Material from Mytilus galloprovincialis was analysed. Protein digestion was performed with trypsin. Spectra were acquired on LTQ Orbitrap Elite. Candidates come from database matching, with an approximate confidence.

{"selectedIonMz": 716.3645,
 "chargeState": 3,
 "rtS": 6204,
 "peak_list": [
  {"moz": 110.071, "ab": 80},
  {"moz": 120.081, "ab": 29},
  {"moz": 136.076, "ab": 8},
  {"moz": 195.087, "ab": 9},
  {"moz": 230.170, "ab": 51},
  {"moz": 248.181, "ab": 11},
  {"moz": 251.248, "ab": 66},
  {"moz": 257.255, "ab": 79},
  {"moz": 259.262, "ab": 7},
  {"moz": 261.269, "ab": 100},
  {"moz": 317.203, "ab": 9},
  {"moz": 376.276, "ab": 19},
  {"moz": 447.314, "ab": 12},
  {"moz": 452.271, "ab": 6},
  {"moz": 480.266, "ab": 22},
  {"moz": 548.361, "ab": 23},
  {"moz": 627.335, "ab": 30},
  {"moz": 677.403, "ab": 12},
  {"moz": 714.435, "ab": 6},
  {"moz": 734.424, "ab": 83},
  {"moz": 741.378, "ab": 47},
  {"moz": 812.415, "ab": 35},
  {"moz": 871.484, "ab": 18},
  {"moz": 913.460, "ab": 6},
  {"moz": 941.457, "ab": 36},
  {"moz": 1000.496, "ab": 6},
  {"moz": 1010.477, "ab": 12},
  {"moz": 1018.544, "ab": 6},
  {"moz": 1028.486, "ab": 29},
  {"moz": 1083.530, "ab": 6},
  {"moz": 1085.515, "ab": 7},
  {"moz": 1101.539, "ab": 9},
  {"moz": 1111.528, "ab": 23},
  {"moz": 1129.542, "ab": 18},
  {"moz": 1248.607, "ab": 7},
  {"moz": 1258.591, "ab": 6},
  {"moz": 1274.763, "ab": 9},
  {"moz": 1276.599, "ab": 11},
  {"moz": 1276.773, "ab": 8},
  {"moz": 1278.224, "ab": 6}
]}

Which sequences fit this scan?
  [TMT6plex]-SYFNAESTFHGETAK[TMT6plex] [0.99]

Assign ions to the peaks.
734.424 is y5, 110.071 is immonium H, 230.170 is tag ion, 741.378 is b4, 941.457 is b6, 812.415 is b5, 627.335 is b3, 120.081 is immonium F, 1028.486 is b7, 548.361 is y3, 1111.528 is b8-18, 480.266 is b2, 376.276 is y1, 871.484 is y6, 1129.542 is b8, 1010.477 is b7-18, 677.403 is y4, 447.314 is y2, 1276.599 is b9, 1101.539 is a8, 317.203 is b1, 195.087 is internal-HG, 136.076 is immonium Y, 1248.607 is a9, 1258.591 is b9-18, 452.271 is a2, 913.460 is a6, 1018.544 is y7, 1000.496 is a7

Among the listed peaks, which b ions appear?
b1, b2, b3, b4, b5, b6, b7, b8 and b9.

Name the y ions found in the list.
y1, y2, y3, y4, y5, y6 and y7.